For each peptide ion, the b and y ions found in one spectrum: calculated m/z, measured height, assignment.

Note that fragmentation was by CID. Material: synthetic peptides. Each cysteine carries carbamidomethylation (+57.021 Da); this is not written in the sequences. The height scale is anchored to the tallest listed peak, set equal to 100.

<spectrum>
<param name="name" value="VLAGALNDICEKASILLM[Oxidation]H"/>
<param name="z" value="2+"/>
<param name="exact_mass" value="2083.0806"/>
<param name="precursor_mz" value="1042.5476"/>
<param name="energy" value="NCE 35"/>
<mz_array>303.112 341.218 412.255 416.196 525.340 529.280 529.289 609.305 639.382 642.364 678.353 721.869 723.360 729.396 754.409 778.411 780.381 800.433 834.953 836.923 867.493 872.442 900.953 928.528 936.471 965.013 1027.524 1057.571 1156.567 1217.602 1284.662 1330.686 1355.699 1442.731 1445.713 1555.815 1559.756 1668.899 1672.840 1743.877 1781.983 1800.898 1871.935 1929.018</mz_array>
<intensity_array>9 4 11 30 18 64 64 5 11 19 3 2 6 45 38 13 14 41 9 31 30 21 40 53 100 14 15 19 26 80 22 53 56 31 40 82 52 49 15 2 66 2 2 32</intensity_array>
<ion>"y2" "b4" "b5" "y3" "b6" "y4" "y9++" "y10++" "b7" "y5" "b13++" "b14++" "y12++" "y6" "b8" "b15++" "y13++" "y7" "b16++" "y14++" "b9" "y15++" "y16++" "y8" "y17++" "b18++" "b10" "y9" "b11" "y10" "b12" "y11" "b13" "b14" "y12" "b15" "y13" "b16" "y14" "y15" "b17" "y16" "y17" "b18"</ion>
</spectrum>

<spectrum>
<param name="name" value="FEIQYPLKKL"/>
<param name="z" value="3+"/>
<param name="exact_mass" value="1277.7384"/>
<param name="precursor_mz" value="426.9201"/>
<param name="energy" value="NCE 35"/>
<mz_array>132.102 251.192 260.197 277.118 299.718 381.250 388.292 390.202 445.279 501.376 501.821 510.282 518.261 566.342 574.329 598.429 681.324 761.492 778.377 889.551 891.461 1002.635 1019.556</mz_array>
<intensity_array>1 1 2 26 3 4 1 2 9 1 100 1 2 37 3 4 1 3 1 1 1 1 1</intensity_array>
<ion>"y1" "y4++" "y2" "b2" "y5++" "y6++" "y3" "b3" "y7++" "y4" "y8++" "b8++" "b4" "y9++" "b9++" "y5" "b5" "y6" "b6" "y7" "b7" "y8" "b8"</ion>
</spectrum>

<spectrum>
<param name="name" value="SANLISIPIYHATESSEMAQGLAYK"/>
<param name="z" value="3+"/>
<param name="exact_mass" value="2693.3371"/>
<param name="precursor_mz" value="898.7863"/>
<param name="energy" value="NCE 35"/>
<mz_array>273.119 276.163 310.176 340.192 381.213 386.203 441.231 494.297 499.287 549.268 551.319 586.320 605.335 640.854 657.306 679.377 691.377 699.404 743.348 750.414 796.456 799.415 811.878 881.455 907.452 909.540 972.972 998.478 1008.491 1010.498 1055.020 1072.520 1072.604 1097.530 1098.536 1101.031 1155.078 1157.573 1184.562 1193.091 1209.663 1211.620 1268.641 1274.623 1280.700 1313.604 1381.747 1414.652 1485.689 1510.790 1597.822 1622.748 1785.811 1813.897</mz_array>
<intensity_array>2 1 3 1 8 6 2 2 7 2 12 3 2 2 2 10 2 4 2 10 4 5 5 25 3 1 2 59 10 6 26 19 19 6 100 9 49 29 7 18 2 9 5 19 1 1 1 1 1 1 1 1 1 1</intensity_array>
<ion>"b3" "y5++" "y2" "y6++" "y3" "b4" "y8++" "y4" "b5" "y10++" "y5" "b6" "b11++" "b12++" "y12++" "y6" "b13++" "b7" "y14++" "y7" "b8" "b15++" "y15++" "y8" "b17++" "b9" "b18++" "y18++" "b19++" "y9" "y19++" "b20++" "b10" "y10" "y20++" "b21++" "y21++" "b22++" "y11" "b23++" "b11" "y22++" "y23++" "b24++" "b12" "y12" "b13" "y13" "y14" "b14" "b15" "y15" "y16" "b17"</ion>
</spectrum>

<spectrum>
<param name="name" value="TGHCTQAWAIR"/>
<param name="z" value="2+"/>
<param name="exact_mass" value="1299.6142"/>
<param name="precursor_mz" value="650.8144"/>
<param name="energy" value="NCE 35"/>
<mz_array>279.110 288.203 296.135 343.140 359.240 423.235 456.166 503.250 507.217 545.319 557.214 563.759 571.780 600.291 616.357 685.272 744.415 756.309 845.463 942.389 1005.493 1013.426 1126.510 1142.552</mz_array>
<intensity_array>1 2 7 1 8 7 7 2 6 7 4 4 100 15 11 4 7 7 21 5 16 3 6 1</intensity_array>
<ion>"b5++" "y2" "b3" "b6++" "y3" "y7++" "b4" "y8++" "b9++" "y4" "b5" "b10++" "y9++" "y10++" "y5" "b6" "y6" "b7" "y7" "b8" "y8" "b9" "b10" "y9"</ion>
</spectrum>

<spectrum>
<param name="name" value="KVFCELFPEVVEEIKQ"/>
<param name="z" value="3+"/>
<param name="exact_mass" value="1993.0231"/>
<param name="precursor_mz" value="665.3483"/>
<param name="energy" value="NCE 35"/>
<mz_array>228.171 259.153 268.138 275.171 323.674 332.660 373.208 375.239 388.255 389.202 422.742 462.736 487.264 511.262 517.298 535.270 535.790 575.784 609.324 625.318 646.341 674.852 730.388 739.373 745.409 777.396 803.895 810.403 844.477 860.437 883.937 924.465 924.484 933.471 973.520 1021.518 1070.573 1150.560 1217.641 1249.629 1330.725 1348.697 1477.740 1606.782 1719.866</mz_array>
<intensity_array>1 1 1 3 1 1 1 1 1 1 1 3 1 1 2 1 10 3 3 5 7 3 1 4 5 5 11 1 2 34 1 100 100 1 1 1 2 1 1 1 1 1 1 1 1</intensity_array>
<ion>"b2" "y4++" "b4++" "y2" "y5++" "b5++" "y6++" "b3" "y3" "b6++" "y7++" "b7++" "y8++" "b8++" "y4" "b4" "y9++" "b9++" "y10++" "b10++" "y5" "b11++" "y12++" "b12++" "y6" "b6" "b13++" "y13++" "y7" "b14++" "y14++" "b7" "b15++" "y15++" "y8" "b8" "y9" "b9" "y10" "b10" "y11" "b11" "b12" "b13" "b14"</ion>
</spectrum>

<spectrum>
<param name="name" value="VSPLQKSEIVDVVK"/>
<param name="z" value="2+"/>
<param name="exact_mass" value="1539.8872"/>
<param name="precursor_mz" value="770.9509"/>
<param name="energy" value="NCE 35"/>
<mz_array>246.181 284.160 345.250 397.245 401.239 435.240 460.277 525.303 541.316 559.345 572.832 598.830 629.374 648.364 653.398 672.429 677.901 697.898 721.417 740.430 801.472 869.473 888.504 982.557 1016.599 1081.625 1144.657 1196.652 1257.741 1295.721 1354.794 1394.789 1441.826</mz_array>
<intensity_array>1 1 5 1 1 1 3 3 1 3 2 6 2 3 3 5 100 4 16 4 2 4 17 2 12 4 5 5 1 3 3 3 1</intensity_array>
<ion>"y2" "b3" "y3" "b4" "y7++" "b8++" "y4" "b5" "b10++" "y5" "y10++" "b11++" "y11++" "b12++" "b6" "y6" "y12++" "b13++" "y13++" "b7" "y7" "b8" "y8" "b9" "y9" "b10" "y10" "b11" "y11" "b12" "y12" "b13" "y13"</ion>
</spectrum>

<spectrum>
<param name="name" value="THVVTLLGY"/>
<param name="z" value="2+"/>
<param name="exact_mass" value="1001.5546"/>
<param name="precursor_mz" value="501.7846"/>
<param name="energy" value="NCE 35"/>
<mz_array>182.081 219.129 239.103 239.114 326.195 338.182 352.187 382.737 411.248 437.251 465.271 538.298 566.318 651.382 665.387 764.455 764.466 821.488</mz_array>
<intensity_array>25 1 56 56 1 1 18 4 11 11 6 4 10 20 1 100 100 44</intensity_array>
<ion>"y1" "b4++" "y2" "b2" "b6++" "b3" "y3" "b7++" "b8++" "b4" "y4" "b5" "y5" "b6" "y6" "y7" "b7" "b8"</ion>
</spectrum>

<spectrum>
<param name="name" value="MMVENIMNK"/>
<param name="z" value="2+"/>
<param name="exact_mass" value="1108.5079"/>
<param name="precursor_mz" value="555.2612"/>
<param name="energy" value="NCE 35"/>
<mz_array>253.144 261.156 263.088 310.165 362.157 392.196 424.221 489.741 491.199 505.280 605.242 619.323 718.326 748.366 847.434 849.367 963.410 978.475</mz_array>
<intensity_array>1 9 28 1 11 13 6 6 9 5 2 14 9 37 100 10 4 12</intensity_array>
<ion>"y4++" "y2" "b2" "y5++" "b3" "y3" "y7++" "y8++" "b4" "y4" "b5" "y5" "b6" "y6" "y7" "b7" "b8" "y8"</ion>
</spectrum>

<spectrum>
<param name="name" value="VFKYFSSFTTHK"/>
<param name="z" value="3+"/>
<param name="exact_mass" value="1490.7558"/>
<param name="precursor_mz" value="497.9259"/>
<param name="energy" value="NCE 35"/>
<mz_array>142.589 147.113 193.113 243.637 247.144 284.172 317.171 343.189 360.687 375.239 385.219 386.705 404.203 430.221 477.738 486.267 503.755 538.302 554.279 559.269 604.803 623.317 633.336 673.332 685.371 696.851 720.367 772.403 807.400 859.435 954.468 1006.503 1107.551 1117.531 1208.599</mz_array>
<intensity_array>1 1 1 2 9 3 8 2 9 1 8 4 6 1 6 73 1 2 1 13 1 100 18 8 9 67 10 5 7 8 2 1 1 5 1</intensity_array>
<ion>"y2++" "y1" "y3++" "y4++" "b2" "y2" "y5++" "b5++" "y6++" "b3" "y3" "b6++" "y7++" "b7++" "y8++" "y4" "b8++" "b4" "b9++" "y9++" "b10++" "y10++" "y5" "b11++" "b5" "y11++" "y6" "b6" "y7" "b7" "y8" "b8" "b9" "y9" "b10"</ion>
</spectrum>

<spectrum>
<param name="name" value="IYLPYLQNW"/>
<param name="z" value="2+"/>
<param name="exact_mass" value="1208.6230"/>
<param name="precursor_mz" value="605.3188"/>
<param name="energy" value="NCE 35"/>
<mz_array>205.097 277.155 319.140 390.239 447.199 487.292 560.283 650.355 723.346 763.439 820.399 891.497 933.483 1005.540 1096.546</mz_array>
<intensity_array>4 39 13 46 24 3 19 20 4 31 100 19 5 8 1</intensity_array>
<ion>"y1" "b2" "y2" "b3" "y3" "b4" "y4" "b5" "y5" "b6" "y6" "b7" "y7" "b8" "y8"</ion>
</spectrum>